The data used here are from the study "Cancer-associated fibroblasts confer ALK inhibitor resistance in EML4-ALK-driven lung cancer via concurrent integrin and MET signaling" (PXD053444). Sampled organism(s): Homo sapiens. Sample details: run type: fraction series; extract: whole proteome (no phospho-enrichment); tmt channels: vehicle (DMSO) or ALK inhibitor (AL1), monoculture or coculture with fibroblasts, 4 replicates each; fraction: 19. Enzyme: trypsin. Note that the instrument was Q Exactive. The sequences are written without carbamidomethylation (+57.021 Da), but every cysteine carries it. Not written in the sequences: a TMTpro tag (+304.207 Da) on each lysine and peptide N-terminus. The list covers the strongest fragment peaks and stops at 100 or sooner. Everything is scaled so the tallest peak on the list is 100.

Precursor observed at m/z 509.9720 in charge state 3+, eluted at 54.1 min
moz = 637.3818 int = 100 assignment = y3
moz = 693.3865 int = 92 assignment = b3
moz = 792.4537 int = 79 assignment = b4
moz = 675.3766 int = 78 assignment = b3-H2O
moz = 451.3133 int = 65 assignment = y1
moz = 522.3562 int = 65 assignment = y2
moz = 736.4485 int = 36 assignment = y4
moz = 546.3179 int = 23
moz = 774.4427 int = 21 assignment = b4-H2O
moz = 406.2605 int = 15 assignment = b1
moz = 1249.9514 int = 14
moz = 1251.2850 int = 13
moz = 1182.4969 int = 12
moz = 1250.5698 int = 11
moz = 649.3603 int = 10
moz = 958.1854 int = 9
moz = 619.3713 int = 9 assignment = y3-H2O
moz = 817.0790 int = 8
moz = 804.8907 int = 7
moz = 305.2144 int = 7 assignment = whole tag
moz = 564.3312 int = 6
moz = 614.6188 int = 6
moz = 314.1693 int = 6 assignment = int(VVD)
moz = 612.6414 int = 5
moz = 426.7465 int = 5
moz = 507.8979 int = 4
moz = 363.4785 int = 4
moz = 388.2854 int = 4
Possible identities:
- TWTVVDAK, probability 99%
Mods: only the fixed ones; Bond coverage: 6 of 7; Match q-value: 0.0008; Protein: X-ray repair cross-complementing protein 5 (XRCC5, P13010); Protein's organism: Homo sapiens; Residues whose order the peaks leave open: W2-T3